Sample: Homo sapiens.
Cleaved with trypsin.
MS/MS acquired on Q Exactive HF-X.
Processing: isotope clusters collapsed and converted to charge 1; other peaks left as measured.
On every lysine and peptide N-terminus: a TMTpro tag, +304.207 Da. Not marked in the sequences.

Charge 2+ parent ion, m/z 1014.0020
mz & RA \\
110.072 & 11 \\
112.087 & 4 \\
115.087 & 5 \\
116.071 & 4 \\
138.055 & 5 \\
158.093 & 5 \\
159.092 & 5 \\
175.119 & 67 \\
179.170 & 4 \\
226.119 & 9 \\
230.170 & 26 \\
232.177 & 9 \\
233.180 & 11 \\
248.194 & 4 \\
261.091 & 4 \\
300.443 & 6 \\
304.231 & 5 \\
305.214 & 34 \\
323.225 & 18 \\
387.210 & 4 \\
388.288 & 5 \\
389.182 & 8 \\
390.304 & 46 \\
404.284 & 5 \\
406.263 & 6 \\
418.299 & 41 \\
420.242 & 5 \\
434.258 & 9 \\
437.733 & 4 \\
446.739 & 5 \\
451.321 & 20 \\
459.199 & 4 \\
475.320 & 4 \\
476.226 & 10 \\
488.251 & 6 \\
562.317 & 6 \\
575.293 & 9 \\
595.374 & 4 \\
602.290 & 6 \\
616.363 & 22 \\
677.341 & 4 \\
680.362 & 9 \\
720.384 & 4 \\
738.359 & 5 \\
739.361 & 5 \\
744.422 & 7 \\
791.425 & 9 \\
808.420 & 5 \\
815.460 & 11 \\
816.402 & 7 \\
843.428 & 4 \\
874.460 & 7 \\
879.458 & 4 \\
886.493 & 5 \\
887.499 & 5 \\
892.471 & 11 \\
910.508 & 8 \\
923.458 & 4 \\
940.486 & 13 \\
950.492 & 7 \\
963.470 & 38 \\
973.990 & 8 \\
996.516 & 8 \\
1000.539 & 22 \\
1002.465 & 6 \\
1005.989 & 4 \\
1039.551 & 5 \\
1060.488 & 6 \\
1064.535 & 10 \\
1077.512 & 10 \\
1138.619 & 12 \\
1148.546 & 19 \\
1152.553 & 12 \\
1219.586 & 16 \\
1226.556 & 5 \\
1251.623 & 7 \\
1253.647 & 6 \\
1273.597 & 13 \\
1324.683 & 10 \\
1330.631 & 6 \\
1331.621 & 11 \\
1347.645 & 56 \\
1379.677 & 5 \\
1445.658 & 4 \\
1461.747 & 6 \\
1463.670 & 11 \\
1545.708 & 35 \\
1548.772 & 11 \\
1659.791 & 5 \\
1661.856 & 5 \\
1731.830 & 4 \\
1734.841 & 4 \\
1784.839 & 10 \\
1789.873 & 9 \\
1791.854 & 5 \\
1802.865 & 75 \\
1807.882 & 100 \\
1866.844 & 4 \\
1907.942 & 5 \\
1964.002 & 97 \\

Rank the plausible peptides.
IM[Oxidation]DQAANPQYVWDR 0.99

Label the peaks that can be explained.
112.087 = R-NH3 immonium; 158.093 = y1-NH3; 159.092 = W immonium; 175.119 = y1; 305.214 = tag ion; 389.182 = PQY internal; 390.304 = a1; 418.299 = b1; 459.199 = y3-NH3; 476.226 = y3; 488.251 = PQYV internal; 575.293 = y4; 616.363 = b3-CH4SO; 680.362 = b3; 738.359 = y5; 744.422 = b4-CH4SO; 808.420 = b4; 815.460 = b5-CH4SO; 879.458 = b5; 886.493 = b6-CH4SO; 887.499 = b6-CH4SO iso1; 950.492 = b6; 963.470 = y7; 1000.539 = b7-CH4SO; 1060.488 = y8-NH3; 1064.535 = b7; 1077.512 = y8; 1148.546 = y9; 1219.586 = y10; 1347.645 = y11; 1545.708 = y13-CH4SO